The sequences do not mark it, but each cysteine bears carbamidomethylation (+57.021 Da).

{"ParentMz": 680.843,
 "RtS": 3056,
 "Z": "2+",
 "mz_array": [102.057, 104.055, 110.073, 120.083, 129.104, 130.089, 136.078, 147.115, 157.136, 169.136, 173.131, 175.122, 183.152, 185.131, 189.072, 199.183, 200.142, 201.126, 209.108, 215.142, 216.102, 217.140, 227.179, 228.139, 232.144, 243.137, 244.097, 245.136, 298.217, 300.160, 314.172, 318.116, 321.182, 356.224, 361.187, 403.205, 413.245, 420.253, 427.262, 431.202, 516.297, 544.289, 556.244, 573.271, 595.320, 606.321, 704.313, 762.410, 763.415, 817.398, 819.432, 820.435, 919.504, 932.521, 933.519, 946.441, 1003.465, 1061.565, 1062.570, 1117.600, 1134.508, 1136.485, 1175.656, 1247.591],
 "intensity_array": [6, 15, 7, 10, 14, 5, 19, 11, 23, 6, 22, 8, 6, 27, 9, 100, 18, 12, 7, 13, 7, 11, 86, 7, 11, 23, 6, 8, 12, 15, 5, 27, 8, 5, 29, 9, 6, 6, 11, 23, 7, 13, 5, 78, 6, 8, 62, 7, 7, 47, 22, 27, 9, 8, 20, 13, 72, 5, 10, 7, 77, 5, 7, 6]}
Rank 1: ILMGEIMPDEGR
Confidence: high
Modifications: none
Calculated monoisotopic mass: 1359.6527 Da
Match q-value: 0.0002
Stretches of unproven order: P8-D9
Matched peaks: y1 (175.122), y2 (232.144), y3 (361.187), y5 (573.271), y6 (704.313), y7 (817.398), y8 (946.441), y9 (1003.465), y10 (1134.508), y11 (1247.591), b2 (227.179), b5 (544.289), y5-NH3 (556.244), a2 (199.183), internal-MG (189.072), internal-EI-CO (215.142), internal-LM-CO (217.140), internal-EI (243.137), internal-LM (245.136), internal-GEI (300.160), internal-MGE (318.116), internal-LMGE (431.202), imm E (102.057), imm M (104.055)
Likely co-fragmented peptide: AILELGGVADVSSK (2+, m/z 679.89): y1 (147.115), b2 (185.131), b3 (298.217), y3 (321.182), y4 (420.253), b4 (427.262), y6 (606.321), y8 (762.410), y9 (819.432), y10 (932.521), y11 (1061.565)

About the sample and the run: Conditions of this sample: material: bacterial cells; medium: meat simulation medium; time: exponential growth phase. Enzyme: trypsin. Measured on Q Exactive HF-X (HCD).